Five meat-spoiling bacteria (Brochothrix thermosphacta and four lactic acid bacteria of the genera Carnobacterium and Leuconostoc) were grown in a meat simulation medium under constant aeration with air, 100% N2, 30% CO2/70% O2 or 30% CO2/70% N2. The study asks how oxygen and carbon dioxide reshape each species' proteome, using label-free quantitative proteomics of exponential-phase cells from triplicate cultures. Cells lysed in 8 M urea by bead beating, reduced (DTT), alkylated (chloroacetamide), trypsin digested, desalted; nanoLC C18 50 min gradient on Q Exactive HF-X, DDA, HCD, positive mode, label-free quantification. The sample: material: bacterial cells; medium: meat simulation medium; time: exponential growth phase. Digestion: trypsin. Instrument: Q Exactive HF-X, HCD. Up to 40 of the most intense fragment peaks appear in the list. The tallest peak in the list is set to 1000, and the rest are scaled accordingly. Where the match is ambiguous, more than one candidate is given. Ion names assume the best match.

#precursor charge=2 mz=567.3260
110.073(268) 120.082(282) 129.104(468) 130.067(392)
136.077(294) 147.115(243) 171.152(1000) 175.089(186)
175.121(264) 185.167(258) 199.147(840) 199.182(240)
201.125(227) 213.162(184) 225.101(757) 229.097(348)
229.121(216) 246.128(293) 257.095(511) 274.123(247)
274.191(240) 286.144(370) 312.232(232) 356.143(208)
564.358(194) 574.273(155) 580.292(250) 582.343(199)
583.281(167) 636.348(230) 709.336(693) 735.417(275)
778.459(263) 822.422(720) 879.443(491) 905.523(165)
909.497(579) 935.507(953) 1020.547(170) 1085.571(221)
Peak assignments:
- 175.121: y1+ +R
- 580.292: y4+ +QNY
- 709.336: y5+ +E
- 822.422: y6+ +L
- 935.507: y7+ +L
- 199.147: b2+ +VV
- 312.232: b3+ +L
- 778.459: b7-H2O+
- 171.152: a2+
- 136.077: imm. Y
Candidate: VVLLEQNYR
Confidence in the match: very strong
Close rivals: nothing close
Modified residues: none
Monoisotopic mass: 1132.6241 Da
Precursor mass error: +11.8 ppm
Backbone bonds with an ion: 5 of 8
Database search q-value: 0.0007
Observed mass: 1132.637 Da